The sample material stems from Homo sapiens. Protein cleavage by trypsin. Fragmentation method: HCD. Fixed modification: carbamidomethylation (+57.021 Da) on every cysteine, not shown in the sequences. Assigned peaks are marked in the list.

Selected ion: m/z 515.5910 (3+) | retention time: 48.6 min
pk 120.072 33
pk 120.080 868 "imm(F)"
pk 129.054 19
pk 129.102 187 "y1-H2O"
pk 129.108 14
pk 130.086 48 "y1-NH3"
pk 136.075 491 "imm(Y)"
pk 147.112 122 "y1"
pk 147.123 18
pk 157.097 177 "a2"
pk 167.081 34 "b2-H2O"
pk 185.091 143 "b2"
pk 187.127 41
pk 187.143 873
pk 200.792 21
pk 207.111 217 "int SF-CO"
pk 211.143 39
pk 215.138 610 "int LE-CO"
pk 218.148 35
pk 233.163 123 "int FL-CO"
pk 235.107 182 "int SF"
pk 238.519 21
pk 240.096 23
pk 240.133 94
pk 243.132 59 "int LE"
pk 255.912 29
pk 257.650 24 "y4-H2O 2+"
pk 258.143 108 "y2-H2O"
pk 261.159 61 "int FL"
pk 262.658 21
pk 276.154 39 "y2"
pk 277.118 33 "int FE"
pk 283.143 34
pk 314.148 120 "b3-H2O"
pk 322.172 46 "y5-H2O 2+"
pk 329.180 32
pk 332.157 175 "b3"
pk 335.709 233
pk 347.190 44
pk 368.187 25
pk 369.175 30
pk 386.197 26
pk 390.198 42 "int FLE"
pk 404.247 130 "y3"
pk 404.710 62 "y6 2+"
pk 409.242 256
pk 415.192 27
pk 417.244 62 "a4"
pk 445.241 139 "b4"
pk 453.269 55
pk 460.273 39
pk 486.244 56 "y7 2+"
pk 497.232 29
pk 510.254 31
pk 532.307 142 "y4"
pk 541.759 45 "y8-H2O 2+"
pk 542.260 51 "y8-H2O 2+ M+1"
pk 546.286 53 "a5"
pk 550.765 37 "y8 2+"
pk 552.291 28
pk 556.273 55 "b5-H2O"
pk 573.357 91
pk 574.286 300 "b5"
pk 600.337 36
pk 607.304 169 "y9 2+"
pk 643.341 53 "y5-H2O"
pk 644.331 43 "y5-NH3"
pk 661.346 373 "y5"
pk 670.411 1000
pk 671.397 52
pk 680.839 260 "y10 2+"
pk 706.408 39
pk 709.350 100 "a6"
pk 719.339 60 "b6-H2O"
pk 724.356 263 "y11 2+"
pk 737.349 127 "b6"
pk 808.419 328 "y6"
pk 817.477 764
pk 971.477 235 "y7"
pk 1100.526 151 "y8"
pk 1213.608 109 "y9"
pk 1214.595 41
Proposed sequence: PSFLEYFEQKEK (0.99)
PTMs: none | Calculated mass: 1543.7559 Da | Explained intensity: 64% | Bonds covered: 11 of 11 | From protein: Serine/threonine-protein kinase 4 (STK4, Q13043) | Protein's organism: Homo sapiens | Order not shown by the fragments: none